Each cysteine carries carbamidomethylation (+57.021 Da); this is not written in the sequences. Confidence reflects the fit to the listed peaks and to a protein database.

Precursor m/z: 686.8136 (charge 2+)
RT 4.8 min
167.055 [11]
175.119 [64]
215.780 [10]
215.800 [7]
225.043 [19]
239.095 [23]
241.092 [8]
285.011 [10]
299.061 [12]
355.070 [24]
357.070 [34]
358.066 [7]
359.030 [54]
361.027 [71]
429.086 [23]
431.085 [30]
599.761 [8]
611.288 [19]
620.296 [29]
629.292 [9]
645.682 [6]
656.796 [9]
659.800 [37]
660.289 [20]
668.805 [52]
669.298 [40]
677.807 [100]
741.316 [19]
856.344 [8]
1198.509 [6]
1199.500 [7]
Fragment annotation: y1 = 175.119; b11^2 = 599.761; y11-18^2 = 620.296; precursor-18^2 = 677.807; b7 = 741.316; b8 = 856.344; b11 = 1198.509
Possible sequences:
- DERPGADDRADR: highly likely, 90%
Formula: C52H85N21O23
Theoretical neutral mass: 1371.6127 Da
Mass error: -0.1 ppm
Matched intensity: 30%
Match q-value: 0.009
Protein: FHA domain-containing protein (FRAAL6520, Q0RBP1)
Residues: 128-139

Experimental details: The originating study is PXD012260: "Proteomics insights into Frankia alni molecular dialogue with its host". Sample: Frankia alni ACN14a. Conditions of this sample: strain: ACN14a. Protease for the digest: trypsin. What were the spectra measured on? Q Exactive.